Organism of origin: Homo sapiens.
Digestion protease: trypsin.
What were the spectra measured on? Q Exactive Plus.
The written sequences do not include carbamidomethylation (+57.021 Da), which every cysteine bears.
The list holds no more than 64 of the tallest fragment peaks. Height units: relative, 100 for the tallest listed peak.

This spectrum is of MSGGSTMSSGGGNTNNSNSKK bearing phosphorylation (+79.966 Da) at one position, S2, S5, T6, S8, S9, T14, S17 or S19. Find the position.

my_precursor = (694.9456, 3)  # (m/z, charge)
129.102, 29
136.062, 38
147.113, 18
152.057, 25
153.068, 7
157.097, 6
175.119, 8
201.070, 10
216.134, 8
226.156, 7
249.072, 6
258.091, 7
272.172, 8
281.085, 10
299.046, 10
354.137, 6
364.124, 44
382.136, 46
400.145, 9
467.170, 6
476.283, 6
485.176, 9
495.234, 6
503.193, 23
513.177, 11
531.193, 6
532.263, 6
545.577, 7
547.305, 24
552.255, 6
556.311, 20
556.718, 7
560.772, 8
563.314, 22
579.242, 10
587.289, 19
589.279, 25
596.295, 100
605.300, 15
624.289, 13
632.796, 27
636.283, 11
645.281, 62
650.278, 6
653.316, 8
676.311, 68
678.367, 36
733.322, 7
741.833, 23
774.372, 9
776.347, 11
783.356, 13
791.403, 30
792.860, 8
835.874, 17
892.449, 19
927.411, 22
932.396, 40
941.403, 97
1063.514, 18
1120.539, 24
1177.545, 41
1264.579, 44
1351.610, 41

Ion(s) b2 at 299.046 and y17²⁺ at 835.874: match for S2, no match for S5. The evidence from b2 at 299.046 and y17²⁺ at 835.874 fits S2 and not T6. Putting the modification on S2 matches y14²⁺ at 676.311, y15²⁺ at 741.833 and y14 at 1351.610; putting it on S8 does not. S2 is the modified position, so the peptide reads MS[+79.9663]GGSTMSSGGGNTNNSNSKK.

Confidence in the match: 0.95
Ions assigned:
y14²⁺ 676.311
y13 1264.579
y12 1177.545
y14 1351.610
y7 791.403
y1-H2O 129.102
y13²⁺ 632.796
y12²⁺ 589.279
y11 1120.539
y15²⁺ 741.833
b6-H3PO4 503.193
y20-H3PO4²⁺ 927.411
y5 563.314
y8 892.449
y1 147.113
y10 1063.514
y17²⁺ 835.874
y16-H2O²⁺ 783.356
y13-NH3²⁺ 624.289
b2-H3PO4 201.070
b2 299.046
y7-NH3 774.372
y11²⁺ 560.772
SK internal 216.134
b3-H3PO4 258.091
y15-NH3²⁺ 733.322
y9-NH3²⁺ 495.234
y10²⁺ 532.263
y11-NH3²⁺ 552.255
y4 476.283